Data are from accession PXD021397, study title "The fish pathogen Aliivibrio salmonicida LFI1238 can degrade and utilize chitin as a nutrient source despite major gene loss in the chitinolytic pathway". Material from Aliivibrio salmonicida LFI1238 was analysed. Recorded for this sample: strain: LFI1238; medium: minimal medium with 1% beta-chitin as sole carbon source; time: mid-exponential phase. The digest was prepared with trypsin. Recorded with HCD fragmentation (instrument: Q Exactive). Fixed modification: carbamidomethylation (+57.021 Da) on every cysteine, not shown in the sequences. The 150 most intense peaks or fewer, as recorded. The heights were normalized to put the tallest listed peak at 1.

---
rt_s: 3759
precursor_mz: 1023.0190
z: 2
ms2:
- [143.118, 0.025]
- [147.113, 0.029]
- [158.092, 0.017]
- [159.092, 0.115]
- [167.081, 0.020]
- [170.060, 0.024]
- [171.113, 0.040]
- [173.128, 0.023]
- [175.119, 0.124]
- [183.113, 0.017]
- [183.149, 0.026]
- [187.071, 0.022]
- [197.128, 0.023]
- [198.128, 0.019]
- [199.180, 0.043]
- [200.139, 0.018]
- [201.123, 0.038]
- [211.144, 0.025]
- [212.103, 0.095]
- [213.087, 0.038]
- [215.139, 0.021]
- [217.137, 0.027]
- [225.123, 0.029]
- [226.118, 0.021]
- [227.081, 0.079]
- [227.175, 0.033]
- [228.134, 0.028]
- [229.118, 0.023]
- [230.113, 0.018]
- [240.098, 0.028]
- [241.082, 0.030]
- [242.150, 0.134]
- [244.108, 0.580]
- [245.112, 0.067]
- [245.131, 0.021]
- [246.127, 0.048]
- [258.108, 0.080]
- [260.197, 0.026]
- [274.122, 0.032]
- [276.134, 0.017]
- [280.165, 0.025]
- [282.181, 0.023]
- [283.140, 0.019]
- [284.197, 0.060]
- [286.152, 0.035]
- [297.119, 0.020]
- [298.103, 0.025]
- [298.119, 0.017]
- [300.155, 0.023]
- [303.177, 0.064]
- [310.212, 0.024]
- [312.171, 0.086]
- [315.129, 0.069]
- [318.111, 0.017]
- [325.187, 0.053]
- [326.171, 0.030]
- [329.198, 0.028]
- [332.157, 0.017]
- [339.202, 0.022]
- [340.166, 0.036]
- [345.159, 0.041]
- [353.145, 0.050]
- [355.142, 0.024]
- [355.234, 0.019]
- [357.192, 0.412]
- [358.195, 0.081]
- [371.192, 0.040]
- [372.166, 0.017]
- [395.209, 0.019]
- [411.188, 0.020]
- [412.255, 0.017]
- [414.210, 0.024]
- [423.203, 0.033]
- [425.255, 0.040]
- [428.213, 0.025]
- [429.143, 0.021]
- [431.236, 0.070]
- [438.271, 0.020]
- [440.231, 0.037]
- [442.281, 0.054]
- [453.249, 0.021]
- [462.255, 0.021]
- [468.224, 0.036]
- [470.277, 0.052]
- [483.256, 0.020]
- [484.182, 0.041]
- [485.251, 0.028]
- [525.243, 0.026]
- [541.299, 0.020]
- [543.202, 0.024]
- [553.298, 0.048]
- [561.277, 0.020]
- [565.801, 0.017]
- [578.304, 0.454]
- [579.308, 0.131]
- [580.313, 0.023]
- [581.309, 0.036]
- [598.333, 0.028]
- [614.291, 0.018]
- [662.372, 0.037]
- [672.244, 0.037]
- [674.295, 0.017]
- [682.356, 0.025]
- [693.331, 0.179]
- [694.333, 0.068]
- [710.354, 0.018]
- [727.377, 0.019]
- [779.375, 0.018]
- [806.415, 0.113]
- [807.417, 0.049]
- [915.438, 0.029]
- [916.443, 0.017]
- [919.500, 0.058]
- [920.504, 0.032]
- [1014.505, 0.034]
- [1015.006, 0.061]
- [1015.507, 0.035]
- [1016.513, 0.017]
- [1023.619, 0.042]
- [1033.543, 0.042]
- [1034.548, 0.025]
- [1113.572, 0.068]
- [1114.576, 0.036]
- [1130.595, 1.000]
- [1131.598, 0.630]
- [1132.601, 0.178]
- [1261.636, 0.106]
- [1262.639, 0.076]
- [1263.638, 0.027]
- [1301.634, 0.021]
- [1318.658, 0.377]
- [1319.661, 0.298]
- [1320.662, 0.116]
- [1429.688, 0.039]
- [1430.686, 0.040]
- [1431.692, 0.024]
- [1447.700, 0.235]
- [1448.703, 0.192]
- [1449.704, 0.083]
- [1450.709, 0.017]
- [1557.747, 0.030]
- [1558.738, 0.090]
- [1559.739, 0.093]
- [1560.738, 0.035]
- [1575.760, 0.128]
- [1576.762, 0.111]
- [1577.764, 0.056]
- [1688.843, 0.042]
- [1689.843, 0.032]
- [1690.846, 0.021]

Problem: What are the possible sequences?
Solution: WGLLQEGMPNLLDFQQR
ID confidence: confident, 99%

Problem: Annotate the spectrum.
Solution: GL-CO internal at 143.12, y1-NH3 at 158.09, Imm-W at 159.09, GL internal at 171.11, y1 at 175.12, EG internal at 187.07, LL-CO internal at 199.18, NL-CO internal at 200.14, LD-CO internal at 201.12, PN internal at 212.10, LL internal at 227.18, NL internal at 228.13, LD internal at 229.12, QE-CO internal at 230.11, QE-H2O internal at 240.10, LQ internal at 242.15, b2 at 244.11, b2 13C at 245.11, QE internal at 258.11, FQ internal at 276.13, GLL internal at 284.20, y2-NH3 at 286.15, QEG-H2O internal at 297.12, y2 at 303.18, QEG internal at 315.13, EGM internal at 318.11, PNL internal at 325.19, a3 at 329.20, LLQ internal at 355.23, b3 at 357.19, b3 13C at 358.20, LQE internal at 371.19, GLLQ internal at 412.26, y3-NH3 at 414.21, LQEG internal at 428.21, y3 at 431.24, PNLL internal at 438.27, a4 at 442.28, b4 at 470.28, PNLLD internal at 553.30, y4-NH3 at 561.28, y9^2 at 565.80, y4 at 578.30, y4 13C at 579.31, y4 13C2 at 580.31, b5-NH3 at 581.31, b5 at 598.33, y5 at 693.33, y5 13C at 694.33, b6-NH3 at 710.35, b6 at 727.38, y13-H2O^2 at 779.38, y6 at 806.42, y6 13C at 807.42, b8 at 915.44, b8 13C at 916.44, y7 at 919.50, y7 13C at 920.50, prec-NH3^2 at 1014.51, prec-NH3^2 13C at 1015.01, prec-NH3^2 13C2 at 1015.51, y8 at 1033.54, y8 13C at 1034.55, y9-NH3 at 1113.57, y9-NH3 13C at 1114.58, y9 at 1130.60, y9 13C at 1131.60, y9 13C2 at 1132.60, y10 at 1261.64, y10 13C at 1262.64, y10 13C2 at 1263.64, y11-NH3 at 1301.63, y11 at 1318.66, y11 13C at 1319.66, y11 13C2 at 1320.66, y12-H2O at 1429.69, y12-H2O 13C at 1430.69, y12-H2O 13C2 at 1431.69, y12 at 1447.70, y12 13C at 1448.70, y12 13C2 at 1449.70, y12 13C3 at 1450.71, y13-H2O at 1557.75, y13-NH3 at 1558.74, y13-NH3 13C at 1559.74, y13-NH3 13C2 at 1560.74, y13 at 1575.76, y13 13C at 1576.76, y13 13C2 at 1577.76, y14 at 1688.84, y14 13C at 1689.84, y14 13C2 at 1690.85

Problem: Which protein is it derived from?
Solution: NAD-dependent malic enzyme (maeA, B6EK11), residues 335 to 351.

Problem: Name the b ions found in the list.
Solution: b2, b3, b4, b5, b6 and b8.